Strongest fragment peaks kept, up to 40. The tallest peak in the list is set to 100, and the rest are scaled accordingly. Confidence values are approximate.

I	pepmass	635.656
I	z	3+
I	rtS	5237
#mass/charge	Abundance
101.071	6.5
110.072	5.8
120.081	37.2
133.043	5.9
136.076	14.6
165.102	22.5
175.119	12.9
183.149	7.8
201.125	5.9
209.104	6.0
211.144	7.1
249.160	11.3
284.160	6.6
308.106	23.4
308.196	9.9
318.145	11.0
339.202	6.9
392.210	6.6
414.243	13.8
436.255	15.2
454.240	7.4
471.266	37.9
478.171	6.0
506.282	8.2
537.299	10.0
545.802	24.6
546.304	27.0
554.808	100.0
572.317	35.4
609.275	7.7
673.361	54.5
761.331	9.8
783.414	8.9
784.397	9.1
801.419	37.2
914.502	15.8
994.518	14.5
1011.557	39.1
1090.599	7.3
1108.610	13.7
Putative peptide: FC[Carbamidomethyl]TSLSTPPLQTTGPAAR
Confidence: almost certain
PTMs: carbamidomethylation on C2 | Elemental formula: C82H133N23O27S | Theoretical neutral mass: 1903.9462 Da | Matched intensity: 86% | Bond coverage: 11 of 17 | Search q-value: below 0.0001 | Precursor neutral mass: 1903.946 Da | Residues whose order the peaks leave open: F1-C2, T3-L5, S6-T7, P15-A17
What each peak is:
ion	m/z
imm. Q	101.071
imm. F	120.081
imm. C(cam)	133.043
y(1)	175.119
int. PL-CO	183.149
int. SL	201.125
int. PL	211.144
b(2)	308.106
int. PPL	308.196
int. PLQ	339.202
y(8)-H2O²⁺	392.210
y(4)	414.243
int. PPLQ	436.255
y(5)-NH3	454.240
y(5)	471.266
b(4)-H2O	478.171
y(10)²⁺	506.282
int. PPLQT	537.299
y(11)-H2O²⁺	545.802
y(11)-H2O²⁺ iso1	546.304
y(11)²⁺	554.808
y(6)	572.317
b(5)	609.275
y(7)	673.361
y(8)-H2O	783.414
y(8)-NH3	784.397
y(8)	801.419
y(9)	914.502
y(10)	1011.557
y(11)-H2O	1090.599
y(11)	1108.610

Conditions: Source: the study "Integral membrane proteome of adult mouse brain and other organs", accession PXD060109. The sample comes from Mus musculus. Conditions of this sample: genotype: wild type; material: kidney; extract: integral membrane fraction (carbonate-extracted); time: adult. Digested with trypsin.